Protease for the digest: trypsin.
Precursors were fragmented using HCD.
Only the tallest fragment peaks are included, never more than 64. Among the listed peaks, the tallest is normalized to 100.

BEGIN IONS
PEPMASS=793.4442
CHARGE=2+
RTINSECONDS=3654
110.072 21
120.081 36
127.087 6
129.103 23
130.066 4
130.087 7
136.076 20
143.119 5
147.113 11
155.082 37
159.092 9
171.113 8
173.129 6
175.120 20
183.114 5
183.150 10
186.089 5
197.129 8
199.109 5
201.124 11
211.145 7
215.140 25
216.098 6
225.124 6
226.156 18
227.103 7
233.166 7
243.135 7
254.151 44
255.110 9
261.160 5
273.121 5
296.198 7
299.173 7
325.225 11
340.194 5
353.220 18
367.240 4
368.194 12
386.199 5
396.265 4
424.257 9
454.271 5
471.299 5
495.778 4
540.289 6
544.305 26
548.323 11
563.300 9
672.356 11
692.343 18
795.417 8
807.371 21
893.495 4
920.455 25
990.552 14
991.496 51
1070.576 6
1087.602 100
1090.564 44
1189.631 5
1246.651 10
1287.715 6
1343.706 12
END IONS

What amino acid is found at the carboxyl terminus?
Arginine, symbol R.

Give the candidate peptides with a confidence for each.
IGQSLPPTMIPYLR
Certainty: 0.99

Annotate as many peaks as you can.
mz,ion
136.076,immonium Y
143.119,a2
171.113,b2
175.120,y1
255.110,int. GQS-H2O
273.121,int. GQS
299.173,b3
368.194,b4-H2O
386.199,b4
495.778,y8^2+
540.289,int. PPTMI
544.305,y9^2+
548.323,y4
893.495,y7
990.552,y8
1070.576,y9-NH3
1087.602,y9
1287.715,y11
Probably mixed in: ELPGVVALDEGVMTR, 2+, precursor 793.42. Ions: b2 243.135, y5 563.300, y6 692.343, y7 807.371, y8 920.455, y9 991.496, y10 1090.564, y11 1189.631, y12 1246.651, y13 1343.706